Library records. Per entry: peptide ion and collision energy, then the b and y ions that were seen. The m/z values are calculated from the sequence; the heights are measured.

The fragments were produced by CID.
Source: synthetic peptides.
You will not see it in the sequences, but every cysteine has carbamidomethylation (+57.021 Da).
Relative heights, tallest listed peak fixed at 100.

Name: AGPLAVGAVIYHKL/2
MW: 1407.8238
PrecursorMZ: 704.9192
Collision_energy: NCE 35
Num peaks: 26
226.119 2 b3
260.197 11 y2
339.203 9 b4
397.256 13 y3
410.240 35 b5
500.303 4 y9^2+
509.308 37 b6
560.319 26 y4
566.330 7 b7
575.324 19 b12^2+
592.364 33 y11^2+
637.367 11 b8
639.372 52 b13^2+
640.890 31 y12^2+
669.401 9 y13^2+
673.403 46 y5
736.435 28 b9
772.472 15 y6
843.509 17 y7
849.519 26 b10
900.530 100 y8
999.599 69 y9
1012.583 11 b11
1070.636 31 y10
1149.641 26 b12
1183.720 9 y11

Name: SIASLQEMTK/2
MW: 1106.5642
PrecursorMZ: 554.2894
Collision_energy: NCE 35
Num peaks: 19
201.123 20 b2
248.160 4 y2
272.160 9 b3
359.193 5 b4
375.197 1 y6^2+
379.201 4 y3
418.713 1 y7^2+
454.231 29 y8^2+
472.277 5 b5
508.244 12 y4
510.773 5 y9^2+
600.335 5 b6
636.302 21 y5
729.378 4 b7
749.386 11 y6
836.418 31 y7
860.418 6 b8
907.455 100 y8
961.466 10 b9

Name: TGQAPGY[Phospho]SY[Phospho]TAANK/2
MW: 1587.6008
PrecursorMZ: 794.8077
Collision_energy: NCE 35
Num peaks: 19
287.135 7 b3
332.193 2 y3
358.172 18 b4
504.278 3 y5
512.246 1 b6
616.225 46 y10^2+
651.744 21 y11^2+
715.773 5 y12^2+
744.284 1 y13^2+
747.307 2 y6
755.276 6 b7
834.339 6 y7
1077.369 3 y8
1085.338 2 b9
1134.391 5 y9
1231.443 100 y10
1302.480 10 y11
1328.460 3 b12
1442.503 2 b13

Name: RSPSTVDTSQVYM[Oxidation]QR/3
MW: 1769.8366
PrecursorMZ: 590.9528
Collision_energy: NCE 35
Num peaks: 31
175.119 1 y1
244.140 1 b2
303.178 9 y2
307.142 4 y4^2+
356.676 5 y5^2+
420.705 4 y6^2+
422.712 9 b8^2+
450.213 15 y3
464.221 6 y7^2+
466.228 6 b9^2+
514.745 4 y8^2+
529.273 5 b5
530.257 24 b10^2+
572.259 9 y9^2+
579.791 100 b11^2+
613.276 69 y4
628.341 6 b6
661.323 15 b12^2+
712.345 27 y5
715.833 2 y12^2+
734.840 16 b13^2+
743.368 7 b7
764.359 2 y13^2+
798.870 12 b14^2+
807.875 1 y14^2+
840.403 9 y6
844.416 7 b8
927.435 3 y7
931.448 4 b9
1059.506 5 b10
1158.575 2 b11

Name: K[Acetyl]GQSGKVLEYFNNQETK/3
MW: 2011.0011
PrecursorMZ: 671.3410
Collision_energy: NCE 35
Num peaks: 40
228.134 9 b2
248.160 10 y2
356.193 10 b3
364.208 8 b7^2+
367.177 2 y6^2+
377.203 8 y3
420.751 15 b8^2+
440.712 18 y7^2+
443.225 10 b4
485.272 41 b9^2+
500.246 5 b5
505.262 13 y4
522.243 41 y8^2+
566.803 83 b10^2+
586.765 6 y9^2+
619.305 38 y5
628.341 13 b6
640.338 30 b11^2+
643.307 18 y10^2+
692.841 1 y11^2+
697.359 13 b12^2+
727.410 21 b7
733.348 100 y6
754.381 14 b13^2+
756.888 1 y12^2+
785.399 16 y13^2+
818.410 20 b14^2+
828.915 47 y14^2+
840.494 25 b8
880.416 76 y7
882.931 23 b15^2+
892.944 31 y15^2+
921.455 18 y16^2+
933.455 29 b16^2+
969.536 45 b9
1043.479 48 y8
1132.600 16 b10
1172.522 22 y9
1279.668 3 b11
1285.606 2 y10

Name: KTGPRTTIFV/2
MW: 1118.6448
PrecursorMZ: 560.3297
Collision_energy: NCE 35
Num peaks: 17
230.150 2 b2
265.155 21 y2
371.714 1 b7^2+
378.239 1 y3
428.256 22 b8^2+
445.758 5 y8^2+
479.286 9 y4
496.282 2 y9^2+
501.790 100 b9^2+
540.325 3 b5
641.373 2 b6
742.421 3 b7
833.488 3 y7
855.505 41 b8
890.509 26 y8
991.557 39 y9
1002.573 9 b9

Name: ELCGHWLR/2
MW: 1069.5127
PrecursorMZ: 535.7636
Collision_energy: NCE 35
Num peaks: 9
288.203 25 y2
414.700 100 y6^2+
471.242 38 y7^2+
474.282 50 y3
597.245 12 b5
611.341 12 y4
668.363 62 y5
828.393 50 y6
896.408 12 b7

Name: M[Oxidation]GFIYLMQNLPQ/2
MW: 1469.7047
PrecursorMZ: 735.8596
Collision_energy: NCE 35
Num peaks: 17
244.129 40 y2
352.133 9 b3
357.213 5 y3
465.217 12 b4
471.256 7 y4
599.315 25 y5
628.280 19 b5
741.364 2 b6
843.439 17 y7
872.404 31 b7
1000.463 13 b8
1006.503 29 y8
1114.506 10 b9
1119.587 2 y9
1227.590 100 b10
1323.677 3 y11
1324.643 2 b11

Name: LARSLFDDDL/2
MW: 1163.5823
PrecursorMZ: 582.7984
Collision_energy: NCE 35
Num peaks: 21
185.128 3 b2
247.129 11 y2
341.230 10 b3
362.156 4 y3
402.224 7 b7^2+
428.262 3 b4
459.738 15 b8^2+
477.183 11 y4
490.738 1 y8^2+
517.251 100 b9^2+
526.256 8 y9^2+
541.346 30 b5
624.251 16 y5
688.414 35 b6
737.335 4 y6
803.441 20 b7
824.367 7 y7
918.468 26 b8
980.468 8 y8
1033.495 24 b9
1051.505 3 y9